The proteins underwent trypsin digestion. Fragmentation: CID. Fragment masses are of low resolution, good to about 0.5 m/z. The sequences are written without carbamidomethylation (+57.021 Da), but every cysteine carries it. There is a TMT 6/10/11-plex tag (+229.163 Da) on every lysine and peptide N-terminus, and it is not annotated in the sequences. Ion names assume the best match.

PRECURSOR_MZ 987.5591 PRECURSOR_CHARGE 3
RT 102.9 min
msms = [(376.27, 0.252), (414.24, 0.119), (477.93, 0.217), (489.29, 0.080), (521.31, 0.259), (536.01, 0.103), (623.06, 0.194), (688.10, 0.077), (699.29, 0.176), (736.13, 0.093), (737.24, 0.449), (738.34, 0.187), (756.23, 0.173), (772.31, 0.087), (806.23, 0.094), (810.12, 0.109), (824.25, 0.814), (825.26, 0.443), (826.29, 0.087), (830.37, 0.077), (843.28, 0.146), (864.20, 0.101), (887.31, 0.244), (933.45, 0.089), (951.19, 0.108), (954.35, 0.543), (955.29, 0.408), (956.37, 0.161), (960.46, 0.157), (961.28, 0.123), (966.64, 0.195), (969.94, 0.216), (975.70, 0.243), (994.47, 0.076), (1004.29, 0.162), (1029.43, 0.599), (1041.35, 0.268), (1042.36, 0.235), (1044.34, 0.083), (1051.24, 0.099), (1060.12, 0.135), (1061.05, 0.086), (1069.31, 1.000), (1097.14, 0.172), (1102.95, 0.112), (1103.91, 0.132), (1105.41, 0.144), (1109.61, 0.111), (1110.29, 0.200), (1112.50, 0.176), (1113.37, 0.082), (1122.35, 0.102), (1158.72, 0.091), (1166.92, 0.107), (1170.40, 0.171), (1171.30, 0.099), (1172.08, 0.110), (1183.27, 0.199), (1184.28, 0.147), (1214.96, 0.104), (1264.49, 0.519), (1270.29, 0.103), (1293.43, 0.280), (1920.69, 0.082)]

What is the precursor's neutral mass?
Evaluating 3 × (m/z − 1.00728) gives 2959.655 Da.

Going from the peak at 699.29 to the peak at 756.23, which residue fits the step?
Taking the difference yields 56.94, in agreement with glycine (G), residue mass 57.02.

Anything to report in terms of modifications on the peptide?
No.

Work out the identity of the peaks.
{"y(1)": 376.27, "b(2)": 414.24, "y(2)": 489.29, "y(8)^2+": 521.31, "b(12)^2+": 688.10, "y(4)": 699.29, "y(12)^2+ or b(13)-H2O^2+": 736.13, "b(5)": 737.24, "b(5) iso1": 738.34, "y(5)": 756.23, "b(6)-H2O": 806.23, "b(6)": 824.25, "b(6) iso1": 825.26, "b(15)-H2O^2+": 830.37, "y(7)": 954.35, "y(7) iso1": 955.29, "b(17)^2+": 960.46, "b(18)^2+": 1004.29, "y(8)": 1041.35, "y(19)^2+": 1069.31, "b(20)^2+": 1102.95, "b(9)": 1105.41, "y(20)^2+": 1112.50, "b(21)-H2O^2+": 1122.35, "y(9)": 1170.40, "y(9) iso1": 1171.30, "b(24)^2+": 1293.43}

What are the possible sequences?
LAPLLSPPSPDGDSTLESPTGPLLK
Probability correct: 0.99
Close rivals: none in contention

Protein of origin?
Inner nuclear membrane protein Man1 (Lemd3, Q9WU40), residues 374 to 398.

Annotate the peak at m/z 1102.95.
Ion b(20)^2+ is the peak at m/z 1102.95: the first 20 residues (LAPLLSPPSPDGDSTLESPT), charge 2+.